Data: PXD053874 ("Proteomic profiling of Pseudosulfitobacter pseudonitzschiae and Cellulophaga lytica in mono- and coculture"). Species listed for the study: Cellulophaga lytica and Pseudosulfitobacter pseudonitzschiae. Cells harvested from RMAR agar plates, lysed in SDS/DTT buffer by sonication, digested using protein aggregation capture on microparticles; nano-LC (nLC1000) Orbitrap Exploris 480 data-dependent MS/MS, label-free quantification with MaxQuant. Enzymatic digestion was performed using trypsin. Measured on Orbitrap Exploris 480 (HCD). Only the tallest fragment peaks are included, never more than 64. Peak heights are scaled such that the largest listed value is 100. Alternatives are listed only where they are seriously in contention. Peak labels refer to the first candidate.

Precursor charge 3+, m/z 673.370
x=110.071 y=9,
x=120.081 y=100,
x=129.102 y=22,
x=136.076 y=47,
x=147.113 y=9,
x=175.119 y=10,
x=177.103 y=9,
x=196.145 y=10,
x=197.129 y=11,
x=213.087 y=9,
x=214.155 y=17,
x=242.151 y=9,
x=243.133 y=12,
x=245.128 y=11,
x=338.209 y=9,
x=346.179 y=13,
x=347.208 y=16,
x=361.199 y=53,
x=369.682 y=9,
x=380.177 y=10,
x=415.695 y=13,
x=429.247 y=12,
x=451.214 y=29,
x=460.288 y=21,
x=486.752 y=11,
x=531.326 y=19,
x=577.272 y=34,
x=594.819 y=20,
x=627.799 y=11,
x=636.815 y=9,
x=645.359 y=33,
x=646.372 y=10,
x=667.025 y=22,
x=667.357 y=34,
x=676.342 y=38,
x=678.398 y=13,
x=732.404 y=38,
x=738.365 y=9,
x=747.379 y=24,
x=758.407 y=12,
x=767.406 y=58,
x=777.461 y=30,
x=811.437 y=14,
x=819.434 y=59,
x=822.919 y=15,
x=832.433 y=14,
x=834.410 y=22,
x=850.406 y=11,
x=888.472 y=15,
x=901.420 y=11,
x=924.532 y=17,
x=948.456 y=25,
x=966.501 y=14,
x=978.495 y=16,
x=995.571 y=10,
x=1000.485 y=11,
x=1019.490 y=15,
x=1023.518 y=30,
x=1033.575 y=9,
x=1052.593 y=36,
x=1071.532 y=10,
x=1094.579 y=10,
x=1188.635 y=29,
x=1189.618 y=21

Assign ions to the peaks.
175.119 -> y1, 347.208 -> y3, 460.288 -> y4, 531.326 -> y5, 732.404 -> y7, 819.434 -> y8, 966.501 -> y9, 1023.518 -> y10, 832.433 -> y16(2+), 242.151 -> b3, 678.398 -> b7, 777.461 -> b8, 924.532 -> b9, 995.571 -> b10, 1052.593 -> b11, 214.155 -> a3, 667.357 -> precursor-18(3+), 110.071 -> Imm-H, 120.081 -> Imm-F

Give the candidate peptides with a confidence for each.
IGAIHSVVFAGFSSNALATR
ID confidence: 99%
Alternatives: none close
Apparently also in the isolation window: YPDVFHAAVANSAVTDWR (3+, m/z 673.66): 361.199 -> y2, 577.272 -> y4, 676.342 -> y5, 747.379 -> y6, 834.410 -> y7, 901.420 -> b8, 948.456 -> y8, 1000.485 -> b9, 1019.490 -> y9, 1071.532 -> b10